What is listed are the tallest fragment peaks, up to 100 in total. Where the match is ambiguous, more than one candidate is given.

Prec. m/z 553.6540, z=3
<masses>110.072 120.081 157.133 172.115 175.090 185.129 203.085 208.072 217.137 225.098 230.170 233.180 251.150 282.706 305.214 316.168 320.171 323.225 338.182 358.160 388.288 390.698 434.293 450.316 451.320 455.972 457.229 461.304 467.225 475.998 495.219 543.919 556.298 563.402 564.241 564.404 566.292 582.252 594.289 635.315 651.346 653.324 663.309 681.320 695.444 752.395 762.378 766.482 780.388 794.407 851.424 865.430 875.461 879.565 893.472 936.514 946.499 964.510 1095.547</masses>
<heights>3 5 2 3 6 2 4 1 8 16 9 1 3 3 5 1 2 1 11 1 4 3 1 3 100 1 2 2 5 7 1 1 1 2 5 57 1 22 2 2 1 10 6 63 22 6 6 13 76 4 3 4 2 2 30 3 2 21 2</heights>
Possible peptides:
- SHLEDVVLAMLK(tmtpro) 0.99
Calculated mass: 1657.9398 Da; Explained intensity: 89%; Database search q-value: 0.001; Source protein: Annexin (ANXA1, A0A9F2Q3T3); Position in protein: 97-108; Measured neutral mass: 1657.940 Da; Stretches of unproven order: S1-H2
Ion assignments:
- 451.320: y1
- 564.404: y2
- 282.706: y2++
- 695.444: y3
- 766.482: y4
- 879.565: y5
- 225.098: b2
- 338.182: b3
- 467.225: b4
- 582.252: b5
- 681.320: b6
- 780.388: b7
- 390.698: b7++
- 893.472: b8
- 964.510: b9
- 1095.547: b10
- 434.293: y1-NH3
- 320.171: b3-H2O
- 564.241: b5-H2O
- 663.309: b6-H2O
- 762.378: b7-H2O
- 875.461: b8-H2O
- 946.499: b9-H2O
- 653.324: a6
- 752.395: a7
- 936.514: a9
- 157.133: int. LA-CO
- 175.090: int. AM-CO
- 185.129: int. LA
- 203.085: int. AM
- 251.150: int. HL
- 316.168: int. LAM
- 358.160: int. LED
- 457.229: int. LEDV
- 495.219: int. HLED
- 110.072: Imm-H
- 305.214: intact tag

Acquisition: The sample under study is from Python bivittatus. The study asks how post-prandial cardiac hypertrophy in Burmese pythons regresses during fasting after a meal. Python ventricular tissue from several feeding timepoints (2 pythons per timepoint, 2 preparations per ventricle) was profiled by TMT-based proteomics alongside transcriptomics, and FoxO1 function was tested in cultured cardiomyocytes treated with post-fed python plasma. Conditions of this sample: material: heart ventricle tissue; mixed: pooled feeding timepoints (TMT multiplex). Protein cleavage by trypsin. For these measurements the instrument was Q Exactive HF-X. Multiply charged fragments may be listed at their singly charged m/z, since the data were charge-deconvoluted.